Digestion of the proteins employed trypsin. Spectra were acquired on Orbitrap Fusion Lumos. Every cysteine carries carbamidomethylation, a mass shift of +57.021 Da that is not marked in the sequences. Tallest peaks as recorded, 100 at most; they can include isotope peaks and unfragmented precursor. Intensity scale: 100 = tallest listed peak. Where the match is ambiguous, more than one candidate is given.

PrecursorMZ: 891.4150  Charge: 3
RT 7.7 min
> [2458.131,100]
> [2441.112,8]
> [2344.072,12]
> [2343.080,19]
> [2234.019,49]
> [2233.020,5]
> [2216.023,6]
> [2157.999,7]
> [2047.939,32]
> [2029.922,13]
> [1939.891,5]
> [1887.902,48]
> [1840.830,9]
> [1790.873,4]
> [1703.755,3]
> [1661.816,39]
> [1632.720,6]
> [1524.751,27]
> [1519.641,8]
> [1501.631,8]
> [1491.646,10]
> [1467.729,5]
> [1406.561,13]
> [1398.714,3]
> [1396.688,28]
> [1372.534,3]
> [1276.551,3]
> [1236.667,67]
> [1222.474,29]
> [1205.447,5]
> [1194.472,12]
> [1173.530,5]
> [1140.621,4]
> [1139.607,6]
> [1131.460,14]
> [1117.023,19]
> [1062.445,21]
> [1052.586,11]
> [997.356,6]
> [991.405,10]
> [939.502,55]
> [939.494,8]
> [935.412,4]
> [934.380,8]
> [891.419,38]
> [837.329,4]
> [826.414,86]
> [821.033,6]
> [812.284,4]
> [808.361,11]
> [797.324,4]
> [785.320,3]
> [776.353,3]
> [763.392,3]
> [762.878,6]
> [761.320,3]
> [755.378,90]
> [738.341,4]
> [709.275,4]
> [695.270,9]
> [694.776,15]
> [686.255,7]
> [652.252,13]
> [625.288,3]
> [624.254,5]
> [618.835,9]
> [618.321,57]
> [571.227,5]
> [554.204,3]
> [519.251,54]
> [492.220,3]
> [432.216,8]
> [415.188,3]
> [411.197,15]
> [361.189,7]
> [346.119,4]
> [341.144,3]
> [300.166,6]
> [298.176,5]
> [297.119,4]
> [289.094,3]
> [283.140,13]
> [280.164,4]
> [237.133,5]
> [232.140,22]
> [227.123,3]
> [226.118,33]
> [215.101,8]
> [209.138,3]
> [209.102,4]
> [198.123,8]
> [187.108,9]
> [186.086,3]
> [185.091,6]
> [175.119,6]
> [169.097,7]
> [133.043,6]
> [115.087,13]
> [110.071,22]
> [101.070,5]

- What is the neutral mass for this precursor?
  It comes to 2671.223 Da, via (m/z − 1.00728) × 3.

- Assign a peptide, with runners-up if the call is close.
  VDPQGQCPEHGACPSLLAHVSAEGR
P(correct): 99%

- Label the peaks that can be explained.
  {"101.070": "Imm-Q", "110.071": "Imm-H", "133.043": "Imm-C(cam)", "175.119": "y1", "185.091": "int. PS", "186.086": "int. QG", "187.108": "a2", "198.123": "int. PQ-CO", "209.102": "int. AH", "209.138": "int. HV-CO", "215.101": "b2", "226.118": "int. PQ", "227.123": "int. PQ isotope", "232.140": "y2", "237.133": "int. HV", "280.164": "int. PSL-H2O", "283.140": "int. PQG", "289.094": "int. QC", "298.176": "int. PSL", "341.144": "int. DPQ", "346.119": "int. GQC", "361.189": "y3", "411.197": "int. PQGQ", "415.188": "y4-NH3", "432.216": "y4", "492.220": "int. PEHGA", "519.251": "y5", "571.227": "int. PQGQC", "618.321": "y6", "618.835": "y12++", "625.288": "b6", "652.252": "int. PEHGAC", "738.341": "y7-NH3", "755.378": "y7", "762.878": "y15++", "785.320": "b7", "826.414": "y8", "939.502": "y9", "1052.586": "y10", "1117.023": "y21++", "1131.460": "b10-NH3", "1139.607": "y11", "1236.667": "y12", "1276.551": "b12", "1396.688": "y13", "1467.729": "y14", "1524.751": "y15", "1661.816": "y16", "1790.873": "y17", "1887.902": "y18", "2029.922": "y19-H2O", "2047.939": "y19", "2157.999": "y20-H2O", "2216.023": "y21-NH3", "2233.020": "y21", "2343.080": "y22-H2O", "2344.072": "y22-H2O isotope", "2441.112": "b23", "2458.131": "y23"}